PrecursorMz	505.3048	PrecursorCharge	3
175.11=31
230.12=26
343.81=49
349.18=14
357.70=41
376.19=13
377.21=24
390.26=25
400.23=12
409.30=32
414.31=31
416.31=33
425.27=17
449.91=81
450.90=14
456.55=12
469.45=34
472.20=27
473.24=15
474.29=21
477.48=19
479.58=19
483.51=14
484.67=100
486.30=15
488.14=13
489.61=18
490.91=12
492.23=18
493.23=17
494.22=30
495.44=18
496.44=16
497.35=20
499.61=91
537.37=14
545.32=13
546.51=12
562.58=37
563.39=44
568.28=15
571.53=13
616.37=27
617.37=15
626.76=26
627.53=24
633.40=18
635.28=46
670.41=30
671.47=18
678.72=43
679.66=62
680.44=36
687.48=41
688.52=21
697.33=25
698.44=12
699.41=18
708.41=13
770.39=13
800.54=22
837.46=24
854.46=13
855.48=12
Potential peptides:
1. (+229.16)-RAQELALLQSR - confident, 99%
Modified residues: a TMT 6/10/11-plex tag on the N-terminus; Elemental formula: C62[13C]4H117N20[15N]O19; Calculated monoisotopic mass: 1512.8939 Da; Error: -0.9 ppm; Share of listed intensity explained: 27%; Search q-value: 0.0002; Observed mass: 1512.893 Da; Residues the ladder does not order: R1-E4, Q9-S10
Assigned peaks:
175.11,y1
357.70,b4(2+)
390.26,y3
414.31,b5(2+)
449.91,b6(2+)
486.30,y4-NH3
499.61,p-H2O(3+)
616.37,y5
670.41,b10(2+)
687.48,y6
688.52,y6 isotope
800.54,y7

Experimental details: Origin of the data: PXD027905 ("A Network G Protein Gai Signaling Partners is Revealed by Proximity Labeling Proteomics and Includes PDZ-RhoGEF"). This sample is of Homo sapiens origin. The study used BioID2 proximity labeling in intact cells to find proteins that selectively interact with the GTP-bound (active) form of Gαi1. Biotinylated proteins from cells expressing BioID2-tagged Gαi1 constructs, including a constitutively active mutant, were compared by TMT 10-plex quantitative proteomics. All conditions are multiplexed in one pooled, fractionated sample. enzyme=trypsin. The fragmentation method was CID, and the measurements were made on Orbitrap Fusion. Fragment tolerance: 0.5 m/z.